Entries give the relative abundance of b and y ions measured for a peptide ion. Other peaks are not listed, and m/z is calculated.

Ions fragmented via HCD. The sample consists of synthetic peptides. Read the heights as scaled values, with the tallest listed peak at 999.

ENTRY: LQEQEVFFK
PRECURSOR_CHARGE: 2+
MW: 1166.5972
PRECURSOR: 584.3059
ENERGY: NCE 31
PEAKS
Mz=147.113 | ab=879 | annotation=y1; Mz=242.150 | ab=999 | annotation=b2; Mz=294.181 | ab=707 | annotation=y2; Mz=371.193 | ab=48 | annotation=b3; Mz=441.250 | ab=618 | annotation=y3;
Mz=463.735 | ab=32 | annotation=y7^2; Mz=527.764 | ab=78 | annotation=y8^2; Mz=540.318 | ab=414 | annotation=y4; Mz=628.294 | ab=60 | annotation=b5; Mz=669.361 | ab=284 | annotation=y5;
Mz=727.362 | ab=39 | annotation=b6; Mz=797.419 | ab=239 | annotation=y6; Mz=874.430 | ab=8 | annotation=b7; Mz=926.462 | ab=941 | annotation=y7; Mz=1021.499 | ab=8 | annotation=b8;
Mz=1054.520 | ab=174 | annotation=y8
//

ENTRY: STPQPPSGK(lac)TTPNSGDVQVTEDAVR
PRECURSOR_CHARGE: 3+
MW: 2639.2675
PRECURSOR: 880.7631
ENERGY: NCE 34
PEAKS
Mz=175.119 | ab=526 | annotation=y1; Mz=189.087 | ab=66 | annotation=b2; Mz=345.224 | ab=428 | annotation=y3; Mz=414.198 | ab=152 | annotation=b4; Mz=460.251 | ab=194 | annotation=y4;
Mz=511.251 | ab=126 | annotation=b5; Mz=589.294 | ab=208 | annotation=y5; Mz=690.342 | ab=980 | annotation=y6; Mz=743.860 | ab=473 | annotation=y14^2; Mz=789.410 | ab=687 | annotation=y7;
Mz=917.469 | ab=764 | annotation=y8; Mz=952.473 | ab=112 | annotation=b9; Mz=1016.537 | ab=340 | annotation=y9; Mz=1114.046 | ab=999 | annotation=y21^2; Mz=1131.564 | ab=249 | annotation=y10;
Mz=1154.569 | ab=107 | annotation=b11; Mz=1188.585 | ab=244 | annotation=y11; Mz=1275.618 | ab=442 | annotation=y12; Mz=1486.713 | ab=645 | annotation=y14
//

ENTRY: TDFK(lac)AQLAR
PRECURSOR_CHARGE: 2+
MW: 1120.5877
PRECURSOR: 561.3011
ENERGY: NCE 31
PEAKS
Mz=175.119 | ab=311 | annotation=y1; Mz=217.082 | ab=334 | annotation=b2; Mz=246.156 | ab=129 | annotation=y2; Mz=359.240 | ab=107 | annotation=y3; Mz=364.150 | ab=50 | annotation=b3;
Mz=379.730 | ab=36 | annotation=y6^2; Mz=382.185 | ab=9 | annotation=b6^2; Mz=453.264 | ab=172 | annotation=y7^2; Mz=487.299 | ab=242 | annotation=y4; Mz=510.777 | ab=2 | annotation=y8^2;
Mz=558.336 | ab=999 | annotation=y5; Mz=564.266 | ab=57 | annotation=b4; Mz=635.304 | ab=13 | annotation=b5; Mz=758.452 | ab=412 | annotation=y6; Mz=763.362 | ab=3 | annotation=b6;
Mz=876.446 | ab=3 | annotation=b7; Mz=905.520 | ab=322 | annotation=y7; Mz=1020.547 | ab=38 | annotation=y8
//

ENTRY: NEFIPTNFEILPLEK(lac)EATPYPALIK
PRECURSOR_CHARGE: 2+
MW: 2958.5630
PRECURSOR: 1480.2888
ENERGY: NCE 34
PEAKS
Mz=147.113 | ab=24 | annotation=y1; Mz=244.093 | ab=536 | annotation=b2; Mz=373.281 | ab=42 | annotation=y3; Mz=391.161 | ab=999 | annotation=b3; Mz=504.245 | ab=71 | annotation=b4;
Mz=541.371 | ab=309 | annotation=y5; Mz=702.346 | ab=222 | annotation=b6; Mz=801.487 | ab=441 | annotation=y7; Mz=902.535 | ab=121 | annotation=y8; Mz=973.572 | ab=60 | annotation=y9;
Mz=1092.500 | ab=37 | annotation=b9; Mz=1102.614 | ab=37 | annotation=y10; Mz=1302.730 | ab=82 | annotation=y11; Mz=1431.773 | ab=35 | annotation=y12; Mz=1641.910 | ab=326 | annotation=y14;
Mz=1754.994 | ab=113 | annotation=y15
//

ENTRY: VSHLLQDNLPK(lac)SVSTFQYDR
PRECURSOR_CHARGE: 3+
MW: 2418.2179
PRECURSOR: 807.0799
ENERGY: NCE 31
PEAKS
Mz=175.119 | ab=822 | annotation=y1; Mz=290.146 | ab=189 | annotation=y2; Mz=324.167 | ab=133 | annotation=b3; Mz=339.700 | ab=63 | annotation=b6^2; Mz=415.196 | ab=78 | annotation=y6^2;
Mz=437.251 | ab=36 | annotation=b4; Mz=453.209 | ab=84 | annotation=y3; Mz=454.235 | ab=207 | annotation=b8^2; Mz=510.777 | ab=29 | annotation=b9^2; Mz=550.335 | ab=68 | annotation=b5;
Mz=559.304 | ab=94 | annotation=b10^2; Mz=581.268 | ab=134 | annotation=y4; Mz=678.393 | ab=95 | annotation=b6; Mz=700.346 | ab=101 | annotation=y11^2; Mz=728.336 | ab=183 | annotation=y5;
Mz=829.384 | ab=256 | annotation=y6; Mz=907.463 | ab=812 | annotation=b8; Mz=916.416 | ab=999 | annotation=y7; Mz=1015.484 | ab=352 | annotation=y8; Mz=1020.547 | ab=432 | annotation=b9;
Mz=1102.516 | ab=554 | annotation=y9; Mz=1302.632 | ab=240 | annotation=y10; Mz=1399.685 | ab=481 | annotation=y11
//

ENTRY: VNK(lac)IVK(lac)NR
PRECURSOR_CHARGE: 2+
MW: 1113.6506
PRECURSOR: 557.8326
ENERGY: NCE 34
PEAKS
Mz=175.119 | ab=110 | annotation=y1; Mz=214.119 | ab=117 | annotation=b2; Mz=289.162 | ab=109 | annotation=y2; Mz=414.235 | ab=494 | annotation=b3; Mz=451.277 | ab=52 | annotation=y6^2;
Mz=489.278 | ab=352 | annotation=y3; Mz=508.298 | ab=37 | annotation=y7^2; Mz=527.319 | ab=41 | annotation=b4; Mz=588.346 | ab=999 | annotation=y4; Mz=701.430 | ab=847 | annotation=y5;
Mz=901.547 | ab=486 | annotation=y6; Mz=1015.589 | ab=124 | annotation=y7
//

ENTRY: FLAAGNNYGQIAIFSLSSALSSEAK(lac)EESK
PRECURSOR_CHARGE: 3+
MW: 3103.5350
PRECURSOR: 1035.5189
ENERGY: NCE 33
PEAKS
Mz=147.113 | ab=251 | annotation=y1; Mz=234.145 | ab=240 | annotation=y2; Mz=261.160 | ab=338 | annotation=b2; Mz=332.197 | ab=236 | annotation=b3; Mz=363.187 | ab=87 | annotation=y3;
Mz=492.230 | ab=296 | annotation=y4; Mz=692.346 | ab=461 | annotation=y5; Mz=763.383 | ab=359 | annotation=y6; Mz=851.405 | ab=88 | annotation=b8; Mz=892.426 | ab=231 | annotation=y7;
Mz=979.458 | ab=522 | annotation=y8; Mz=1066.490 | ab=999 | annotation=y9; Mz=1149.569 | ab=162 | annotation=b11; Mz=1179.574 | ab=563 | annotation=y10; Mz=1220.606 | ab=554 | annotation=b12;
Mz=1250.611 | ab=284 | annotation=y11; Mz=1333.690 | ab=213 | annotation=b13; Mz=1337.643 | ab=230 | annotation=y12; Mz=1424.675 | ab=379 | annotation=y13; Mz=1537.759 | ab=85 | annotation=y14
//